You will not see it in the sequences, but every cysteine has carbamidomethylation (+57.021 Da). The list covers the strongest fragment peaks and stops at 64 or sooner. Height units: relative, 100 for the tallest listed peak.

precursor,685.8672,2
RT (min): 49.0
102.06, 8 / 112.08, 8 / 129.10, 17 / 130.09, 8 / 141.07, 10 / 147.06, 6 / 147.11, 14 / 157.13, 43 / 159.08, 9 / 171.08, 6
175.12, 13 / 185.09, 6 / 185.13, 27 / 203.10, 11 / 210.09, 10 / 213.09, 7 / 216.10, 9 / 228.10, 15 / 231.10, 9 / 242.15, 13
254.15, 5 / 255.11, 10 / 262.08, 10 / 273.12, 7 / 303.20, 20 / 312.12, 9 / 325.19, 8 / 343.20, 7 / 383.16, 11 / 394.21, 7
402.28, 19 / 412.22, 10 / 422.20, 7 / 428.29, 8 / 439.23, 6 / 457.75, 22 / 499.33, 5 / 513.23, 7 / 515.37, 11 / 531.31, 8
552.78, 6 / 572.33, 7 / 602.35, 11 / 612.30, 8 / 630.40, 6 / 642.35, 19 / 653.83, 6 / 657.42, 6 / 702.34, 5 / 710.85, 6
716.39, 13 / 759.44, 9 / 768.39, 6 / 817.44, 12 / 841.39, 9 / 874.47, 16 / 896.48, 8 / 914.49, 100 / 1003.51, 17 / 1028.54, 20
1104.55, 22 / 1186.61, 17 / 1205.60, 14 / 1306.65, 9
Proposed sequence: ALGTNPTNAEVK[+27.9949]K
Estimated probability: 0.90
Runners-up: none found
Mods: formylation on K12
Monoisotopic mass: 1369.7201 Da
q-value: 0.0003
Protein: Myosin light chain 1/3, skeletal muscle isoform (Myl1, P05977)
Location: 75-87
Protein's organism: Mus musculus
Measured neutral mass: 1369.720 Da
Residues the ladder does not order: A1-L2
Interpreted peaks: {"147.11": "y1", "303.20": "y2", "402.28": "y3", "531.31": "y4", "602.35": "y5", "716.39": "y6", "817.44": "y7", "914.49": "y8", "457.75": "y8^2", "1028.54": "y9", "1186.61": "y11", "185.13": "b2", "242.15": "b3", "343.20": "b4", "129.10": "y1-18", "130.09": "y1-17", "896.48": "y8-18", "325.19": "b4-18", "439.23": "b5-18", "157.13": "a2", "141.07": "int(GT-18)", "159.08": "int(GT)", "216.10": "int(TN)", "255.11": "int(GTN-18)", "273.12": "int(GTN)", "513.23": "int(PTNAE)", "612.30": "int(PTNAEV)", "102.06": "E immonium"}

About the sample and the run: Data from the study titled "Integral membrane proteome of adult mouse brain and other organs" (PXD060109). The sample comes from Mus musculus. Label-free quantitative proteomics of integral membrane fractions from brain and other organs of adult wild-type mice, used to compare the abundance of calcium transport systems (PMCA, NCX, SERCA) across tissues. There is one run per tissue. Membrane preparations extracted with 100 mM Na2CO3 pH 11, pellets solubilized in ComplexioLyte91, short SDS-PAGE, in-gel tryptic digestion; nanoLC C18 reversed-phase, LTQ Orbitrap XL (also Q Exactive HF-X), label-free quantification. Conditions of this sample: genotype: wild type; material: skeletal muscle; extract: integral membrane fraction (carbonate-extracted); time: adult. The protease here was trypsin.